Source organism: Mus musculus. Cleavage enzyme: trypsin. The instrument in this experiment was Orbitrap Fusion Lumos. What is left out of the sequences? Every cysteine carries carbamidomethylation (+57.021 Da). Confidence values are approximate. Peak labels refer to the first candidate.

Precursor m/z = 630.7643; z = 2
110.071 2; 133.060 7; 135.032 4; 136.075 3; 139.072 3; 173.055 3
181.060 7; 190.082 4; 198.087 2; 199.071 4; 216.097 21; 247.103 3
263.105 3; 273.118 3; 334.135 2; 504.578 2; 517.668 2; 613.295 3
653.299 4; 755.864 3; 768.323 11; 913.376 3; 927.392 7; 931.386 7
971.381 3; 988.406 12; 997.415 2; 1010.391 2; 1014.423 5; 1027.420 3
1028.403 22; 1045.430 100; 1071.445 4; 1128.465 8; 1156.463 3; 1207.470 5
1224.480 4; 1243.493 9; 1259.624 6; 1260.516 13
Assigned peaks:
133.06 y1+
136.08 Imm-Y
173.06 y2-NH3+
190.08 y2+
198.09 b2-H2O+
199.07 b2-NH3+
216.10 b2+
247.10 y3+
273.12 b3+
334.14 y4+
653.30 y6+
768.32 y7+
913.38 y8-H2O+
927.39 b8+
931.39 y8+
971.38 y9-NH3+
988.41 y9+
1014.42 b9+
1027.42 y10-H2O+
1028.40 y10-NH3+
1045.43 y10+
1071.45 b10+
1128.47 b11+
1156.46 y11-NH3+
1260.52 precursor+
Proposed sequence: SQGGYDRYSGGN (99%)
Calculated monoisotopic mass: 1259.5167 Da; Matched intensity: 82%; Protein: RNA-binding protein 3 (Rbm3, O89086); Location: 135-146; Precursor neutral mass: 1259.514 Da; Cleavage: one end was not made by the enzyme